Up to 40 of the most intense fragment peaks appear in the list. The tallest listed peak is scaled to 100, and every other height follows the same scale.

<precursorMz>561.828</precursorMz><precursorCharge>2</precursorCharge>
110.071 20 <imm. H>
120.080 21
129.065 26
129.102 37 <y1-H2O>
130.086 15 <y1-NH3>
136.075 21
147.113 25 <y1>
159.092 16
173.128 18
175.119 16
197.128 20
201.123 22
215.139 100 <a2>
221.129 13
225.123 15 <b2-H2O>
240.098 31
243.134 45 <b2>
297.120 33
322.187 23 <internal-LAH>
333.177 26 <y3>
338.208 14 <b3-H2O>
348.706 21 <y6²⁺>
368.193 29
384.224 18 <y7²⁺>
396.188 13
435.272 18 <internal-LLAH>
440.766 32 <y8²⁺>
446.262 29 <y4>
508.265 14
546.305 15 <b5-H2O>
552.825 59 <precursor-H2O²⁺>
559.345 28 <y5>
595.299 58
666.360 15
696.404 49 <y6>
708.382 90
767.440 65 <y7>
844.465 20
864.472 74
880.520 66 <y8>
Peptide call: ELLAHLLGEK
Confidence in the match: 99%
Modifications: none
Calculated mass: 1121.6445 Da
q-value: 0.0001
Protein match: Glutathione S-transferase kappa 1 (GSTK1, Q9Y2Q3)
Precursor neutral mass: 1121.641 Da
Specificity: one end was not made by the enzyme
Residues the ladder does not order: E1-L2, G8-E9

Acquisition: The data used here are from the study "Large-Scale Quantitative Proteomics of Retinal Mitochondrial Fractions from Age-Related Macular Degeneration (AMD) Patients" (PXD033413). The specimen is from Homo sapiens. Experimental condition: material: retinal pigment epithelium, organelle-enriched fraction; clinical group: no AMD (Minnesota Grading System stage 1). Digestion was done with trypsin. Note that the instrument was Orbitrap Fusion Lumos.